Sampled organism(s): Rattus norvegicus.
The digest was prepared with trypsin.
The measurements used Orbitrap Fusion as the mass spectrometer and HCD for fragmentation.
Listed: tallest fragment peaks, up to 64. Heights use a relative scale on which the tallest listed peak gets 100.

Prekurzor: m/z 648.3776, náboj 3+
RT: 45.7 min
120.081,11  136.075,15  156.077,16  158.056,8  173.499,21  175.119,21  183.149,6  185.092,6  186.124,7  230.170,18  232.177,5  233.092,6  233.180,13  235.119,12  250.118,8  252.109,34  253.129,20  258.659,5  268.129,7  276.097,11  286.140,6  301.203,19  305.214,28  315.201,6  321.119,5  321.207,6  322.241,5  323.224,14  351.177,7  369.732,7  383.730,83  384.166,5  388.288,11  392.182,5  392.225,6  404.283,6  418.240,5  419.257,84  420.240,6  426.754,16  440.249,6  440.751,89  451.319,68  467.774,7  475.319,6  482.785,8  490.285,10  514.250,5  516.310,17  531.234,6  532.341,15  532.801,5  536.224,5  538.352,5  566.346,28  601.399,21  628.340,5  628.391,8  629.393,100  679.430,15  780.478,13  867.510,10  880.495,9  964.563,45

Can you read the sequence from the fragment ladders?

The uncharged mass of the precursor at m/z 648.3776 (3+) is 1942.111 Da.

The y-ion series, read from the C-terminus, with a start of 19.018 (water plus a proton):
y1 451.319: +432.301 = K(+304.21)
y2 566.346: +115.027 = D
y3 679.430: +113.084 = L/I
y4 780.478: +101.048 = T
y5 867.510: +87.032 = S
y6 964.563: +97.053 = P
Delta (MH+ - last y): 978.56 = residues not identified by this step

The b ions, taken from the N-terminus, build up from a proton (1.007):
b1 419.257: +418.250 = N with the terminal +304.21
b2 516.310: +97.053 = P
b3 629.393: +113.083 = L/I
b5 880.495: +251.102 = possibly H + N (order not shown)

Joining the ladders at b 880.495 and y 964.563: 99.07 = V

The steps fix [TMTpro]-NPL[gap 251.102]VPSTLDK[TMTpro], where a mass stands for residues that they leave open. Read L as L or I.

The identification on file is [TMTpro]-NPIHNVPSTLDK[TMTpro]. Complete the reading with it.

HN weighs 251.102, for the gap of 251.102.
Total: 1942.113 Da calculated, 1942.111 Da from the precursor.

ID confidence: 99%
Peak assignments: 185.092 -> internal-PS, 252.109 -> internal-HN, 268.129 -> internal-PST-H2O, 286.140 -> internal-PST, 305.214 -> intact tag, 351.177 -> internal-HNV, 383.730 -> b4^2+, 419.257 -> b1, 440.751 -> b5^2+, 451.319 -> y1, 482.785 -> y6^2+, 490.285 -> b6^2+, 514.250 -> internal-PSTLD, 516.310 -> b2, 566.346 -> y2, 601.399 -> a3, 629.393 -> b3, 679.430 -> y3, 780.478 -> y4, 867.510 -> y5, 880.495 -> b5, 964.563 -> y6